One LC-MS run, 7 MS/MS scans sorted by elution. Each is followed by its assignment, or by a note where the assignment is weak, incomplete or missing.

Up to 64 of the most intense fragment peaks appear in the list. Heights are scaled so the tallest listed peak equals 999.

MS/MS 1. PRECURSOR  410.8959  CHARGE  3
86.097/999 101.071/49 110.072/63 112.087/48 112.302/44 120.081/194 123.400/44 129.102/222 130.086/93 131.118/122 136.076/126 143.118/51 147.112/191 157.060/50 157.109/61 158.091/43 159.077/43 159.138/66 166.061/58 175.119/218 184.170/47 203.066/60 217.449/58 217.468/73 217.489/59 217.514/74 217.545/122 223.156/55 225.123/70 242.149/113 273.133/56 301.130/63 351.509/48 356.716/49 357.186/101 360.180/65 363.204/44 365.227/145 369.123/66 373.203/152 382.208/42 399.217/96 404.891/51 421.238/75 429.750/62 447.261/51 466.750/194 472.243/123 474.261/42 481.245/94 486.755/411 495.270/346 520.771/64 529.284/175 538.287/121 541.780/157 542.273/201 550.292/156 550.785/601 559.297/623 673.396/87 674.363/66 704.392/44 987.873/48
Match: IQMERERIR, probability 0.95
Fragment matches:
86.097/999 [imm. L/I] 101.071/49 [imm. Q] 110.072/63 [?] 112.087/48 [imm. R-17] 112.302/44 [?] 120.081/194 [?] 123.400/44 [?] 129.102/222 [?] 130.086/93 [?] 131.118/122 [?] 136.076/126 [?] 143.118/51 [?] 147.112/191 [?] 157.060/50 [?] 157.109/61 [y1-18] 158.091/43 [y1-17] 159.077/43 [?] 159.138/66 [?] 166.061/58 [?] 175.119/218 [y1] 184.170/47 [?] 203.066/60 [?] 217.449/58 [?] 217.468/73 [?] 217.489/59 [?] 217.514/74 [?] 217.545/122 [?] 223.156/55 [?] 225.123/70 [b2-17] 242.149/113 [b2] 273.133/56 [?] 301.130/63 [?] 351.509/48 [?] 356.716/49 [y5-17(2+)] 357.186/101 [?] 360.180/65 [?] 363.204/44 [?] 365.227/145 [y5(2+)] 369.123/66 [?] 373.203/152 [y8(3+)] 382.208/42 [?] 399.217/96 [?] 404.891/51 [prec-18(3+)] 421.238/75 [y6-17(2+)] 429.750/62 [y6(2+)] 447.261/51 [?] 466.750/194 [?] 472.243/123 [b7(2+)] 474.261/42 [?] 481.245/94 [?] 486.755/411 [y7-17(2+)] 495.270/346 [y7(2+)] 520.771/64 [?] 529.284/175 [?] 538.287/121 [?] 541.780/157 [?] 542.273/201 [?] 550.292/156 [y8-18(2+)] 550.785/601 [y8-17(2+)] 559.297/623 [y8(2+)] 673.396/87 [?] 674.363/66 [?] 704.392/44 [?] 987.873/48 [?]

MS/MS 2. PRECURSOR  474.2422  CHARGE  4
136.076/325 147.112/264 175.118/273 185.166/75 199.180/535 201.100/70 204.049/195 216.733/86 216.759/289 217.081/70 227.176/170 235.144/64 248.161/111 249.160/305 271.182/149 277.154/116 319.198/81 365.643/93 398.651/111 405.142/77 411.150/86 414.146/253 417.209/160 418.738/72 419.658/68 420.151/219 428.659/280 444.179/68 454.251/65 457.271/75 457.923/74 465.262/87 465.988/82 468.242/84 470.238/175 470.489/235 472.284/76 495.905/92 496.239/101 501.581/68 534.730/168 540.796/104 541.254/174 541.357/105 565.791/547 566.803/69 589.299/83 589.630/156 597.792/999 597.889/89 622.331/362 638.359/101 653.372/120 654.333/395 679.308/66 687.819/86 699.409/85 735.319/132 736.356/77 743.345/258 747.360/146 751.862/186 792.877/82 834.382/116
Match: no peptide assigned

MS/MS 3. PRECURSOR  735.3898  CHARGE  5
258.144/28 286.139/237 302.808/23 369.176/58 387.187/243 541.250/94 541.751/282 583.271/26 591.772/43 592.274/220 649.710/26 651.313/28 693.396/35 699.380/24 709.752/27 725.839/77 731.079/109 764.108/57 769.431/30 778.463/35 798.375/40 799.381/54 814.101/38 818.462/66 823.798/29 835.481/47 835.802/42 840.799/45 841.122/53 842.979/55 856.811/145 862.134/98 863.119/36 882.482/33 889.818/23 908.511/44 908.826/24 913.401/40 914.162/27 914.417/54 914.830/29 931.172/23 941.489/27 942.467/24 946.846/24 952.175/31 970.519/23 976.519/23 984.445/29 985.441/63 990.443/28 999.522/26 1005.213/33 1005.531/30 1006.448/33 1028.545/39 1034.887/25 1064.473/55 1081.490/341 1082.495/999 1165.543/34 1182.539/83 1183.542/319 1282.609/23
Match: none found

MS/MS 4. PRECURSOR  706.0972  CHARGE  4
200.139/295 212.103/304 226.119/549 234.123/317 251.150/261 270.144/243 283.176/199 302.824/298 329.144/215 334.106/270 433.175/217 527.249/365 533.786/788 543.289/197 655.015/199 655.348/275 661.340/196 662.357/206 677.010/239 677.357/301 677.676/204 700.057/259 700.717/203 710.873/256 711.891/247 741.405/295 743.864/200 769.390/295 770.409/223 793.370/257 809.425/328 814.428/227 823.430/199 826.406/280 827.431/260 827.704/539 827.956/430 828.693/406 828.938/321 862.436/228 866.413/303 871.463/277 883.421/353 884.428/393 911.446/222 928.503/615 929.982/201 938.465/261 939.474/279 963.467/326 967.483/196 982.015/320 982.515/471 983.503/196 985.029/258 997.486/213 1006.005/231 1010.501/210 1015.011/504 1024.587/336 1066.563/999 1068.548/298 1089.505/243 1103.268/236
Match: none found

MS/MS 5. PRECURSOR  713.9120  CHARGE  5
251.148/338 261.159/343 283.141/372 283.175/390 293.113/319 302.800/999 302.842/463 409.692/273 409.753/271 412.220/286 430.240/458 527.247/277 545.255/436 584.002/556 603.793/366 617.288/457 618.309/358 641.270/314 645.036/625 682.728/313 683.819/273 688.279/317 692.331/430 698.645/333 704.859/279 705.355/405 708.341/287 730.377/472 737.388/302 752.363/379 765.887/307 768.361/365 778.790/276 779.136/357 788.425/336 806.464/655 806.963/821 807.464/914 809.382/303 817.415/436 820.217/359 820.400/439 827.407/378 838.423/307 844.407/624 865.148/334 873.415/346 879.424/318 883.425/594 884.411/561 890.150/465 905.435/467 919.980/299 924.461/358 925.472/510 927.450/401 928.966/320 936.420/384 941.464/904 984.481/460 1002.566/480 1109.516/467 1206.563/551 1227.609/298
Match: unknown

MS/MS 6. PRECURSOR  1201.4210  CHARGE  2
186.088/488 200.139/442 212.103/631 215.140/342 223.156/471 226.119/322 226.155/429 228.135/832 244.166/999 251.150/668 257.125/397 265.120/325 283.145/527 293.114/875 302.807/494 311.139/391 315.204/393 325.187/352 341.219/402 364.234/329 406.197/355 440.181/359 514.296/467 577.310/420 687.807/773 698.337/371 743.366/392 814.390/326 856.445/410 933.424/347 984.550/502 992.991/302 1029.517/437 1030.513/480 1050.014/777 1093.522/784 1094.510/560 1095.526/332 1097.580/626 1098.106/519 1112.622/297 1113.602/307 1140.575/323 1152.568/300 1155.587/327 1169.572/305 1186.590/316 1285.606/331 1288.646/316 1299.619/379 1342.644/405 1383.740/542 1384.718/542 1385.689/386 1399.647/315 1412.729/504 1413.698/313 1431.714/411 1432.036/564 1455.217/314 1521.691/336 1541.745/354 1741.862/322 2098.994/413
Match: no peptide assigned

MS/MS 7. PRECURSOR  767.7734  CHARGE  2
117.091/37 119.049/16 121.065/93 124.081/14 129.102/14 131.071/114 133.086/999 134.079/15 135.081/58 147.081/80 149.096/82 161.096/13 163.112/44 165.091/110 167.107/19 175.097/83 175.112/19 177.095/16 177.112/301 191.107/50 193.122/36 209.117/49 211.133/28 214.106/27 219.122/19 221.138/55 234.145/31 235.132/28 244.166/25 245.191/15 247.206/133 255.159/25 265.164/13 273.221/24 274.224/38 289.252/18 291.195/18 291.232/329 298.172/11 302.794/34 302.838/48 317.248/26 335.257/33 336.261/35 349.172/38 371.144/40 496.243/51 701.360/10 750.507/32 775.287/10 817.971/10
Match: no reliable match

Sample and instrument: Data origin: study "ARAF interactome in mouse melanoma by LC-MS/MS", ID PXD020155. Material from Mus musculus was analysed. NP40 lysis; anti-ARAF immunoprecipitation with protein-A magnetic beads; on-bead trypsin/LysC digestion; C18 StageTip desalting; nanoLC on a 50 cm C18 column; Q Exactive HF-X, data-dependent top-20 HCD, label-free. Sample conditions: strain: NRAS-mutated mouse melanoma cells; material: cultured melanoma cells; medium: HAM F-12 with 10% fetal bovine serum; extract: anti-ARAF immunoprecipitation, on-bead tryptic digest. Protein cleavage by trypsin. MS/MS on Q Exactive HF-X, fragmentation by HCD.